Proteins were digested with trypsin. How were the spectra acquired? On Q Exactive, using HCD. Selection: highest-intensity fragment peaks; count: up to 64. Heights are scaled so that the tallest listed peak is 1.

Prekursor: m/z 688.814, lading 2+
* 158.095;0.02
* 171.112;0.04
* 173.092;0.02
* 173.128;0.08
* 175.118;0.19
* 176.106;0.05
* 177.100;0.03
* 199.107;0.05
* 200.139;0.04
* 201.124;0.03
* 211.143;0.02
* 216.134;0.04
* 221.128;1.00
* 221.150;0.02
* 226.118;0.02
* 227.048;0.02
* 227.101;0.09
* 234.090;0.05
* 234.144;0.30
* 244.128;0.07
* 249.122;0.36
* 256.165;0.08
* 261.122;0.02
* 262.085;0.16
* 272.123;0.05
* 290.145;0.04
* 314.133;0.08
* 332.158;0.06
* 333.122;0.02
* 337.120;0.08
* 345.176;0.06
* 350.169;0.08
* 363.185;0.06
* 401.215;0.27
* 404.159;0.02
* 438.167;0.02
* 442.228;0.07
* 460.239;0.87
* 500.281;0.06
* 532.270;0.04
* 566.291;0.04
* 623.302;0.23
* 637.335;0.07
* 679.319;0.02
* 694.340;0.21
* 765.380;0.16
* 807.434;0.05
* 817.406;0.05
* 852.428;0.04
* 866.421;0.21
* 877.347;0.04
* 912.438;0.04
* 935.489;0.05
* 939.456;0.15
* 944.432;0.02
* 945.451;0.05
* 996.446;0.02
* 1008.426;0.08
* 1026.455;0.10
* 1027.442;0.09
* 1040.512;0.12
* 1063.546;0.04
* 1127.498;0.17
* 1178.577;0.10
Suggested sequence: (+42.01)-MYTSSQHVPER (prob. 90%)
Elemental formula: C58H89N17O20S
Precursor neutral mass: 1375.613 Da
What each peak is:
mz,ion
401.215,y(3)
175.118,y(1)
939.456,y(8)
1040.512,y(9)
337.120,b(2)
637.335,y(5)
500.281,y(4)
852.428,y(7)
877.347,b(7)
438.167,b(3)
Probably co-isolated: TFTC(+57.02)TAAYPESK, charge 2, m/z 688.31; its peaks: y(2) 234.144, b(2) 249.122, b(3) 350.169, y(3) 363.185, y(4) 460.239, y(5) 623.302, y(6) 694.340, y(7) 765.380, y(8) 866.421, y(9) 1026.455, y(10) 1127.498